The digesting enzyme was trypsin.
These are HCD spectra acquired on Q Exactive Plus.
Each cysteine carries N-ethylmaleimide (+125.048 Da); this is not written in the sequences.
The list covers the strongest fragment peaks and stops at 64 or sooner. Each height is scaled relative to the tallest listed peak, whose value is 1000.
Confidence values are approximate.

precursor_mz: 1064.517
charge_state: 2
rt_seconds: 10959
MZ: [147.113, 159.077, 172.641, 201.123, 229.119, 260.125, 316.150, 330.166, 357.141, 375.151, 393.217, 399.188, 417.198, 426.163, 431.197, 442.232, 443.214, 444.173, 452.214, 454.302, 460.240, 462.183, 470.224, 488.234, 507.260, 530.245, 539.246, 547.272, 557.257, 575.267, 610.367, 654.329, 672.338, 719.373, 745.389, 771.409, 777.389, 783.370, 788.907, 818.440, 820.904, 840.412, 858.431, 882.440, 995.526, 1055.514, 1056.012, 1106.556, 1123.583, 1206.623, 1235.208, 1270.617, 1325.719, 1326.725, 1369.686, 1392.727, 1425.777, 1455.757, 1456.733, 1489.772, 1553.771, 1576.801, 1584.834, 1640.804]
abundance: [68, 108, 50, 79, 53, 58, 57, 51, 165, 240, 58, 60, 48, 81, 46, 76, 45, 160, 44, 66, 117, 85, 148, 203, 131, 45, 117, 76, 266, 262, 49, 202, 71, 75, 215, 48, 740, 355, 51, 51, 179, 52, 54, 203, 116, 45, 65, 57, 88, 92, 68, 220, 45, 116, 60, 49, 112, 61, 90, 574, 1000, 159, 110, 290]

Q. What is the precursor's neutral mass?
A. The expression (m/z − 1.00728) × 2 evaluates to 2127.019 Da.

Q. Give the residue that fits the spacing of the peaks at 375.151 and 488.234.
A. The two peaks differ by 113.083; this matches leucine or isoleucine (L/I), residue mass 113.084.

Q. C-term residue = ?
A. K (lysine).

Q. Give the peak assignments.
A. 147.113 y1, 159.077 b2, 201.123 LS internal, 229.119 DL internal, 260.125 b3, 316.150 DLS internal, 330.166 TDL internal, 357.141 b4-H2O, 375.151 b4, 393.217 y3, 417.198 TDLS internal, 431.197 PSVM[Oxidation] internal, 460.240 a5, 470.224 b5-H2O, 488.234 b5, 507.260 y4, 547.272 a6, 557.257 b6-H2O, 575.267 b6, 654.329 y5, 672.338 PSVM[Oxidation]QL internal, 719.373 y6-CH4SO, 745.389 y13-CH4SO^2, 777.389 y13^2, 783.370 y6, 788.907 y14-CH4SO^2, 818.440 y7-CH4SO, 820.904 y14^2, 840.412 b9-H2O, 882.440 y7, 995.526 y8, 1055.514 p-H2O^2, 1056.012 p-NH3^2, 1106.556 y9-NH3, 1123.583 y9, 1206.623 y10-CH4SO, 1270.617 y10, 1369.686 y11, 1392.727 y12-CH4SO, 1489.772 y13-CH4SO, 1553.771 y13, 1576.801 y14-CH4SO, 1640.804 y14

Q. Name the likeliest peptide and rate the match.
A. SATDLSPSVM[Oxidation]QLVEFNM[Oxidation]VK
Probability correct: 99%

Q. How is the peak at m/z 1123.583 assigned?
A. The peak at m/z 1123.583 is assigned to y9, which represents the last 9 residues (QLVEFNMVK), charge 1+.

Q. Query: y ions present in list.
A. y1, y3, y4, y5, y6, y7, y8, y9, y10, y11, y13 and y14.

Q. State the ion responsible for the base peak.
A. You are looking at y13 at m/z 1553.771, which corresponds to the last 13 residues (PSVMQLVEFNMVK), charge 1+.

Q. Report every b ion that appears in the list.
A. b2, b3, b4, b5 and b6.